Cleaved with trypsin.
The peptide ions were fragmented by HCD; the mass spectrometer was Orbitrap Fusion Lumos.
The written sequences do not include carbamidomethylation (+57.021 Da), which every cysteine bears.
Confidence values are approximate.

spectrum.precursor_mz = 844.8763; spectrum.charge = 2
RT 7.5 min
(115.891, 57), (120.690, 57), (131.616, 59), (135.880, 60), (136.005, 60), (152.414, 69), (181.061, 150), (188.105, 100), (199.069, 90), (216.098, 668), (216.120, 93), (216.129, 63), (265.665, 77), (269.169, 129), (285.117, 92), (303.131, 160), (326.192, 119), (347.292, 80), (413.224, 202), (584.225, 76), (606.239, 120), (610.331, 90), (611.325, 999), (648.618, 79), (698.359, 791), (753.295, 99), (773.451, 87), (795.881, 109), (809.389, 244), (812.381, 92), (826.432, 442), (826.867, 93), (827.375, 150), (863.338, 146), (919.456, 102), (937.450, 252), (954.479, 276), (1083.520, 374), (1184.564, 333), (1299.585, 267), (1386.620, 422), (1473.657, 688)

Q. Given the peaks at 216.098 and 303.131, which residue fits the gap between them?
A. Gap 87.033: serine (S), residue mass 87.032.

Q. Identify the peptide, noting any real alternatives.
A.
  SQSSDTEQQSPTSGGGK[Label:13C(6)15N(2)], 99%

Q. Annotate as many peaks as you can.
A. a2 at 188.105 | b2-NH3 at 199.069 | b2 at 216.098 | y3 at 269.169 | b3-H2O at 285.117 | b3 at 303.131 | y4 at 326.192 | y5 at 413.224 | b6 at 606.239 | y7 at 611.325 | y8 at 698.359 | y9-NH3 at 809.389 | b8 at 863.338 | y10-NH3 at 937.450 | y10 at 954.479 | y11 at 1083.520 | y12 at 1184.564 | y13 at 1299.585 | y14 at 1386.620 | y15 at 1473.657